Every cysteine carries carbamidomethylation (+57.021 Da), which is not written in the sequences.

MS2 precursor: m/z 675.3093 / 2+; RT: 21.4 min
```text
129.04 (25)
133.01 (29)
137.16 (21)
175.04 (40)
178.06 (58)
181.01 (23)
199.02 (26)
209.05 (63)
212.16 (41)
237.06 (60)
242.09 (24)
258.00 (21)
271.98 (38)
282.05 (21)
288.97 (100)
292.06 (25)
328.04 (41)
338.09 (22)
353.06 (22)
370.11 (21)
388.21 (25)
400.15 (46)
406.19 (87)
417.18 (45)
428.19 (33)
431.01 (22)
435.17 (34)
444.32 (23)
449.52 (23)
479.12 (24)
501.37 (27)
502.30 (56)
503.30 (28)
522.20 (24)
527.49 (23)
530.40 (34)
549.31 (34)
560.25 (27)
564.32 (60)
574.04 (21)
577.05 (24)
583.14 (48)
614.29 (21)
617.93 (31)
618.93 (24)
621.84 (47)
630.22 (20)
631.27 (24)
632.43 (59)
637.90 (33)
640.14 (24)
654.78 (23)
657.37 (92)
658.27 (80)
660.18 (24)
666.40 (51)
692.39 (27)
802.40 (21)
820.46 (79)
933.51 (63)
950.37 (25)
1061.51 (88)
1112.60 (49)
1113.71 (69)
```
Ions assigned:
mz,ion
288.97,b2
1061.51,y8
820.46,y6
933.51,y7
564.32,y4
502.30,a4
666.40,prec-H2O(2+)
400.15,b3-NH3
417.18,b3
530.40,b4
435.17,y3
133.01,a1
692.39,y5
802.40,y6-H2O
Best match: CQQLQQEYSR[+10.0083]
Probability correct: 99%
Not ruled out: -
Modified residues: a heavy SILAC label on R10
Mass error: -2.1 ppm
Protein match: CDK5 regulatory subunit-associated protein 3 (CDK5RAP3, Q96JB5)
Location: 136-145
Neutral mass: 1348.604 Da
Residues the ladder does not order: C1-Q2, Y8-R10

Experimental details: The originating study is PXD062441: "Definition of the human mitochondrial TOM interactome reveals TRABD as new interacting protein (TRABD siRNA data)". The sample originates from Homo sapiens. Recorded for this sample: strain: HEK293 Flp-In T-REx; material: whole cell lysate; medium: SILAC DMEM high glucose with 10% dialyzed FBS; time: 72 h after siRNA transfection; silac mix: TRABD siRNA versus non-targeting siRNA. The protein sample was treated with trypsin for digestion. Acquisition details: instrument Orbitrap Ascend, fragmentation HCD. Fragment masses are of low resolution, good to about 0.5 m/z.